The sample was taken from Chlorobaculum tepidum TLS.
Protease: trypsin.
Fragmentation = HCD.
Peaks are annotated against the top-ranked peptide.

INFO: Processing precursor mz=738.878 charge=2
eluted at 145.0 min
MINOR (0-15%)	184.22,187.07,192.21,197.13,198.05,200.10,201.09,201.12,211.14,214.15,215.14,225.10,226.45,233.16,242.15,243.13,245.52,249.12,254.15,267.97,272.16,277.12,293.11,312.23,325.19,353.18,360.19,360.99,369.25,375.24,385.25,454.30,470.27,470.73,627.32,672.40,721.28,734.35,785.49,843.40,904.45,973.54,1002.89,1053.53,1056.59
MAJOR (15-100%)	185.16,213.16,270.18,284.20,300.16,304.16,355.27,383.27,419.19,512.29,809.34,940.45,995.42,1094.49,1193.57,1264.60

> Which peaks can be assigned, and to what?
mz,ion
304.16,y2+
419.19,y3+
809.34,y7+
995.42,y8+
1094.49,y9+
1193.57,y10+
1264.60,y11+
213.16,b2+
284.20,b3+
383.27,b4+
721.28,y6-NH3+
185.16,a2+
355.27,a4+
270.18,internal-VAV
369.25,internal-VAVV

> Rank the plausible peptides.
LVAVVWAGFDDER, probability 99%
Probably mixed in: LGELFEETDRTWM[+15.9949]AGM[+15.9949]LPTDDHLSR, 4+, precursor 738.84. Ions: b3+ 300.16, y3+ 375.24, y4+ 512.29, y5+ 627.32, y7+ 843.40, y8+ 940.45, y9+ 1053.53